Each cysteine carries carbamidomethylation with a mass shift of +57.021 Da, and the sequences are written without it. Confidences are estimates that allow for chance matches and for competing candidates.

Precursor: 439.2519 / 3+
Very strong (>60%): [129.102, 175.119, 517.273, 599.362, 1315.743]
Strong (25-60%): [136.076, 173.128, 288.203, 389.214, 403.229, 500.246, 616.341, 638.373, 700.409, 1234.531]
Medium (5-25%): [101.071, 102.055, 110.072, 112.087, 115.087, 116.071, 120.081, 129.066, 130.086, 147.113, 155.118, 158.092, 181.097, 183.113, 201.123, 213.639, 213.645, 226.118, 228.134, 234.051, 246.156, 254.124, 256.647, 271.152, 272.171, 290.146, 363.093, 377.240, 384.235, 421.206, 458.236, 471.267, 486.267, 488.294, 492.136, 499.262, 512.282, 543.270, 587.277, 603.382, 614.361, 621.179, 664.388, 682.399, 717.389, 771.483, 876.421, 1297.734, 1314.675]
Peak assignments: {"Q immonium": 101.071, "R-NH3 immonium": 112.087, "y(1)-NH3": 158.092, "int LS-CO": 173.128, "y(1)": 175.119, "int LS-H2O": 183.113, "int LS": 201.123, "int VQ": 228.134, "b(2)-NH3": 254.124, "b(2)": 271.152, "y(2)": 290.146, "b(3)": 384.235, "y(3)": 389.214, "b(4)": 471.267, "y(4)-H2O": 499.262, "y(4)-NH3": 500.246, "y(4)": 517.273, "b(5)": 599.362, "y(5)": 616.341, "b(6)-H2O": 682.399, "b(6)": 700.409, "y(6)": 717.389, "precursor": 1315.743}
Best hit: NRLSKTVQVDR (99%)
Modifications: none
Molecular formula: C54H98N20O18
Calculated mass: 1314.7368 Da
Error: -2.2 ppm
Bonds covered: 9 of 10
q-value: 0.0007
Observed mass: 1314.734 Da

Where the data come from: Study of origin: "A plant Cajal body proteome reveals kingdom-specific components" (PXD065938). The analysed material came from Nicotiana benthamiana. Sample conditions: material: leaf; extract: streptavidin-enriched biotinylated proteins; treatment: biotin labelling; method: Q Exactive HF, top7; pooled peak list. Protein digestion was performed with trypsin. The peak lists were processed by MaxQuant, which moves fragments of known charge to their 1+ m/z.